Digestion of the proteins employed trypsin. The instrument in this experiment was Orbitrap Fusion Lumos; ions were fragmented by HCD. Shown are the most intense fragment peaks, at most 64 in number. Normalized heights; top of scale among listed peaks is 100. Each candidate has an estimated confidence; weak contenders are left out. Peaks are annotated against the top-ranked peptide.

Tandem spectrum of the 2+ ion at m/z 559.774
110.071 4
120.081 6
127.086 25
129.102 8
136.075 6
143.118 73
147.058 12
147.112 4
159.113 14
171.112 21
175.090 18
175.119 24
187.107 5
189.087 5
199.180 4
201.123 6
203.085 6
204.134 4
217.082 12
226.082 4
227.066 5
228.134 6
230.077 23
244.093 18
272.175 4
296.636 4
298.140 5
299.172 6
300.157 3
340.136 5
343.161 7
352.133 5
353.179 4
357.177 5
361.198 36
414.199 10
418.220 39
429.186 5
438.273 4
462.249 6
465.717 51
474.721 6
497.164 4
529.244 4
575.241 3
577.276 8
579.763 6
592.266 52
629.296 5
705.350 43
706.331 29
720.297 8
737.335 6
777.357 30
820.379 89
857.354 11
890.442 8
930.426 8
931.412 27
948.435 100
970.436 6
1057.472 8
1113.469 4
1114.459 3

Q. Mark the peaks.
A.
ion	m/z
y1	175.119
y2	361.198
y3	418.220
y4	592.266
y4(2+)	296.636
y5	705.350
y5(2+)	353.179
y6	820.379
y7	948.435
y7(2+)	474.721
b2	171.112
b3	299.172
b4	414.199
y4-17	575.241
y7-18	930.426
y7-17	931.412
y7-18(2+)	465.717
a2	143.118
internal-VQ	228.134
internal-QD	244.093
internal-VQD	343.161
internal-QDL	357.177

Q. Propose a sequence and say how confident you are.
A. AVQDLC(+71.04)GWR
Probability: 90%

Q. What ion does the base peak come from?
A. The signal at m/z 948.435 is annotated y7: the last 7 residues (QDLCGWR), charge 1+.